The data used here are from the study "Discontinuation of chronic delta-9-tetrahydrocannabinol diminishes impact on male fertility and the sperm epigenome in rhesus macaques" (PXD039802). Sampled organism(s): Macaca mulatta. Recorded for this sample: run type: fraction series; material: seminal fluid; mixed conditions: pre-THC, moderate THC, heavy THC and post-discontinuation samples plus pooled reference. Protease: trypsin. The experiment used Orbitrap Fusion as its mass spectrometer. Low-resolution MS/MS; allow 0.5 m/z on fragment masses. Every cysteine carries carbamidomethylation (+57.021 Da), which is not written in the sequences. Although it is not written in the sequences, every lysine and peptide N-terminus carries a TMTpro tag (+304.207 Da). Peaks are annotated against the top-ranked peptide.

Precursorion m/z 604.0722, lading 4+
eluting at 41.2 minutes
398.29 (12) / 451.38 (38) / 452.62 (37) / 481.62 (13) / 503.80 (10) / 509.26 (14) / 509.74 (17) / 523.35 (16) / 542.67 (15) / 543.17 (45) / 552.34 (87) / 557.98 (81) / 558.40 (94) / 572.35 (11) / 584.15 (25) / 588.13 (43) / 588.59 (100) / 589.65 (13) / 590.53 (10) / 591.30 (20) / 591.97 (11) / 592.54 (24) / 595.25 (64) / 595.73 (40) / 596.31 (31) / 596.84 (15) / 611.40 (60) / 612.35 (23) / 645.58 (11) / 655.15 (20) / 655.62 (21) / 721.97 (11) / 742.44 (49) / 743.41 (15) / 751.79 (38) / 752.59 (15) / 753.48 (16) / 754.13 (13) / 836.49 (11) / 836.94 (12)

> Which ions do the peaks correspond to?
451.38 (y1+ +K); 611.40 (y2+ +C); 742.44 (y3+ +M); 753.48 (y9++); 523.35 (b4++); 721.97 (b7++ +M(+15.99)YS); 836.94 (b9++ +TQ); 612.35 (y2+ isotope); 743.41 (y3+ isotope)

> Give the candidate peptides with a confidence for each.
GNKHM(+15.99)YSTQMCK (confidence 98%)

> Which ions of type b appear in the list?
b4, b7 and b9.

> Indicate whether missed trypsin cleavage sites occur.
The missed-cleavage count is 1, with no cut after K3.

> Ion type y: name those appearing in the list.
y1, y2, y3 and y9.